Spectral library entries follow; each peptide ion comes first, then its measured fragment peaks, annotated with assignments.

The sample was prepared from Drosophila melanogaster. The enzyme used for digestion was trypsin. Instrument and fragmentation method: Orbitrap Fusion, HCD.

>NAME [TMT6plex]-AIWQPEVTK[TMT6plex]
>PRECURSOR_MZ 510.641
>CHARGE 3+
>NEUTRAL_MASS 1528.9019
peak_mz  Int.  Annotation
112.265  51
131.723  52
136.076  84
137.273  52
159.092  492  immonium W
187.086  139
192.606  49
199.108  338  int PE-CO
200.642  49
214.363  52
225.102  77
225.555  52
227.102  300  int PE
227.955  122
227.965  148
230.170  451  tag ion
273.212  140  a1+
286.691  116
298.118  60
300.689  104
301.206  556  b1+
324.093  52
342.208  59
343.317  48
376.276  483  y1+
386.296  259  a2+
392.740  55  y5-H2O++
410.950  54
414.291  999  b2+
428.497  57
431.319  104
433.300  51
471.313  72
477.323  690  y2+
556.384  59
560.399  56
572.377  130  a3+
576.392  618  y3+
582.345  80
600.371  456  b3+
601.338  125
617.397  230
687.425  105  y4-H2O+
700.433  155  a4+
700.606  59
705.433  213  y4+
728.428  398  b4+
802.489  324  y5+
804.162  54
937.495  75  b6-NH3+
1365.724  63
1491.582  55
1557.159  62
1580.111  67
Match probability: 0.99

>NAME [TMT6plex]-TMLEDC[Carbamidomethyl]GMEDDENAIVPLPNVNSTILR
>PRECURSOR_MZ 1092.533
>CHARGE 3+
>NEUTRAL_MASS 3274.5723
peak_mz  Int.  Annotation
158.092  44  y1-NH3+
175.119  97  y1+
183.149  150  int PL-CO
186.087  75  int NA
189.069  38  int GM
197.128  61  int VP
211.144  48  int PL
212.103  134  int PN
227.066  38  int ED-H2O
227.956  66
227.966  35
230.169  107  tag ion
231.061  33  int DD
244.092  34  int EN
245.076  113  int ED
261.089  44  int ME
297.120  34  int ENA-H2O
311.171  80  int PNV
315.130  43  int ENA
318.112  36  int GME
331.217  85  b1+
342.093  119  int EDD-H2O
359.119  32  int DEN
360.104  62  int EDD
376.275  42
425.214  36  int PNVN
430.157  51  int DENA
462.258  98  b2+
473.231  105
507.290  126  y9++
545.184  64
575.342  193  b3+
589.367  51  y5+
674.225  34
703.408  102  y6+
704.382  222  b4+
802.476  74  y7+
819.411  278  b5+
911.860  80
916.522  64  y8+
920.861  135
921.366  221
951.450  37  a6+
979.443  170  b6+
1013.572  336  y9+
1018.456  36  b7-H2O+
1036.379  34
1036.464  418  b7+
1126.650  40  y10+
1139.507  73  a8+
1167.503  278  b8+
1206.685  45  y11-NH3+
1223.709  999  y11+
1268.554  32  a9+
1296.545  146  b9+
1322.777  328  y12+
1411.571  126  b10+
1435.862  79  y13+
1526.599  71  b11+
1655.637  58  b12+
1769.685  32  b13+
1840.723  33  b14+
1841.718  57  b14+ M+1
3355.422  42
Match probability: 0.99

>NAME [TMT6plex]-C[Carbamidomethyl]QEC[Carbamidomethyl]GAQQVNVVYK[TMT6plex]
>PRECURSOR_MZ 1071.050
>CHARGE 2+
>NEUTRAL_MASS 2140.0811
peak_mz  Int.  Annotation
117.563  134
184.949  142
227.963  999
229.917  155
230.170  790  tag ion
230.178  141
232.112  154
248.181  134
259.142  139
329.091  147
334.335  126
342.149  153
347.588  151
376.276  328  y1+
390.199  144  b1+
443.161  159
459.798  128
464.645  125
507.196  166
539.337  393  y2+
638.408  320  y3+
647.300  233  b3+
671.744  135
685.041  174
761.904  171
807.331  251  b4+
851.518  284  y5+
864.354  250  b5+
907.393  201  a6+
935.389  433  b6+
938.002  188
1063.448  230  b7+
1191.504  347  b8+
1290.567  272  b9+
1404.618  265  b10+
1440.252  156
1503.686  370  b11+
Match probability: 0.99

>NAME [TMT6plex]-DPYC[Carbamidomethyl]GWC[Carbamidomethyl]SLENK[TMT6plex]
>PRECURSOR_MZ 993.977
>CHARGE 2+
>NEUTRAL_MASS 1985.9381
peak_mz  Int.  Annotation
110.071  113
121.903  52
136.076  65  immonium Y
137.860  47
138.055  66
163.944  47
167.391  48
173.149  64
175.156  67
176.160  80
177.102  61
179.521  48
188.159  78
202.132  59
227.956  180
227.966  150
230.170  999  tag ion
273.212  166
310.139  49
318.103  49
328.150  52
330.234  109
345.196  759  b1+
350.111  49
358.228  321
369.273  49
376.275  293  y1+
404.139  46  int C[Carbamidomethyl]GW
421.153  61  int PYC[Carbamidomethyl]
427.217  57
439.357  48
443.316  69
471.313  168
473.292  51  y2-NH3+
490.319  170  y2+
504.335  63
577.318  89  a3+
584.396  179
605.313  117  b3+
619.363  136  y3+
673.371  74
685.444  92
732.445  76  y4+
737.348  140  a4+
765.345  70  b4+
796.142  55
819.479  170  y5+
821.876  57  y11++
822.363  118  b5+
824.091  61
868.278  49
951.460  57
979.507  108  y6+
980.453  100  a6+
1008.439  82  b6+
1164.744  63
1222.609  156  y8+
1301.736  87
1302.732  142
1365.617  74  y9-NH3+
1412.109  54
1642.753  162  y11+
1829.840  62
1868.845  55
Match probability: 0.99

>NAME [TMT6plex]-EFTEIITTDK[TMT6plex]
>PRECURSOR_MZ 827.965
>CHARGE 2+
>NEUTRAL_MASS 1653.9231
peak_mz  Int.  Annotation
120.081  43  immonium F
173.149  40
175.119  76
175.156  70
186.153  29
188.159  104
227.959  36
230.170  999  tag ion
244.092  34
315.129  25
331.218  47  a1+
349.243  123
359.212  115  b1+
376.275  398  y1+
377.238  153
420.280  59
443.188  28
491.302  27  y2+
492.265  654
506.280  32  b2+
509.291  54
523.344  319
566.298  25
592.323  96
607.330  30  b3+
620.323  324
634.373  40
652.386  190
663.365  99
686.393  33
691.360  300
693.398  67  y4+
708.385  104
720.441  37
723.423  358
736.370  170  b4+
791.424  179
806.488  43  y5+
818.961  36  p-H2O++
819.416  542
821.462  28  a5+
836.507  187
849.455  121  b5+
904.508  72
932.503  264
947.541  40
962.537  50  b6+
964.565  113
969.536  43
1003.540  182
1035.600  108
1104.590  52
1132.581  184
1146.632  58  b8-H2O+
1163.660  105
1251.652  29
1278.686  70
1279.652  77  b9+
1297.660  29
1425.760  59
1479.780  62
1496.800  182
1497.798  355
1500.805  119
Match probability: 0.99

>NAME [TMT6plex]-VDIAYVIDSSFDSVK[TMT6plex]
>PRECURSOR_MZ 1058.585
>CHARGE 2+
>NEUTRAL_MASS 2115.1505
peak_mz  Int.  Annotation
110.071  108
115.077  113
120.081  319  immonium F
121.415  96
136.076  207  immonium Y
148.851  103
159.091  106
162.570  104
175.429  106
188.159  146
227.963  518
229.118  166  int DI
230.170  813  tag ion
235.808  100
242.643  103
300.155  155  int DIA
301.243  251  a1+
329.239  312  b1+
372.244  115
376.276  587  y1+
413.239  110
438.849  113
444.266  999  b2+
446.157  101
457.856  111
557.349  478  b3+
562.377  577  y3+
601.359  116
628.387  689  b4+
677.404  119  y4+
712.382  105
791.449  427  b5+
805.013  122
825.475  165
890.515  233  b6+
891.524  251  b6+ M+1
929.513  146
930.519  684
932.185  115
998.535  193  y7+
999.538  225  y7+ M+1
1031.566  227
1114.567  173
1119.632  171
1136.397  141
1186.727  123
1227.654  167
1230.600  169
1326.709  216
1555.263  150
1557.636  160
1822.594  129
1959.030  133
Match probability: 0.99